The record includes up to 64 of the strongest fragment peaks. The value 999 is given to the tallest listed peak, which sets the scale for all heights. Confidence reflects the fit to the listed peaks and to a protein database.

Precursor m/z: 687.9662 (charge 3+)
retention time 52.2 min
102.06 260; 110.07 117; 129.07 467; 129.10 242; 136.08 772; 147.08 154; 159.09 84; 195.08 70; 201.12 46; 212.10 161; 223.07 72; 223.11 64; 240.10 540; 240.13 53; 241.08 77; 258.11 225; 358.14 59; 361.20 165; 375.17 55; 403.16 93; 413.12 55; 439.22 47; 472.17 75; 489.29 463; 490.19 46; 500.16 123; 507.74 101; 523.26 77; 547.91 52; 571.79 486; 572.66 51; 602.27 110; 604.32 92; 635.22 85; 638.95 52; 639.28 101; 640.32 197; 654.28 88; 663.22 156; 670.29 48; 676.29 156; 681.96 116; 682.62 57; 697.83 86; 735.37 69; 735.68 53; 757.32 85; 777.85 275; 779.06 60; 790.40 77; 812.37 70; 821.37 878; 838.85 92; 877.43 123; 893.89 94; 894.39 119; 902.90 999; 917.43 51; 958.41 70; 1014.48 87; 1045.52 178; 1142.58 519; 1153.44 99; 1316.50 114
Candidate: EQYSC(+57.02)DHPPASWDWRK
Certainty: 99%
PTMs: carbamidomethylation on C5
Elemental formula: C91H124N26O28S
Theoretical neutral mass: 2060.8799 Da
Precursor mass error: -1.5 ppm
Intensity explained: 71%
Bond coverage: 11 of 15
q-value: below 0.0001
Observed mass: 2060.877 Da
Stretches of unproven order: E1-Q2, P9-A10, W14-K16
Assignments:
102.06: a1
110.07: H immonium
129.10: y1-H2O
136.08: Y immonium
159.09: W immonium
240.10: b2-H2O
258.11: b2
403.16: b3-H2O
413.12: internal-C(+57.02)DH
439.22: y6^2
489.29: y3
490.19: b4-H2O
500.16: internal-SC(+57.02)DH
523.26: y8^2
547.91: y13^3
571.79: y9^2
602.27: y14^3
604.32: y4
640.32: y10^2
681.96: p-H2O^3
697.83: y11^2
777.85: y12^2
790.40: y5
812.37: y13-H2O^2
821.37: y13^2
877.43: y6
893.89: y14-H2O^2
894.39: y14-NH3^2
902.90: y14^2
958.41: y15-NH3^2
1045.52: y8
1142.58: y9

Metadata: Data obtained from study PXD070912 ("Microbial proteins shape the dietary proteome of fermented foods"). The digesting enzyme was trypsin. Instrument used: Orbitrap Exploris 480. Fragmentation used: HCD.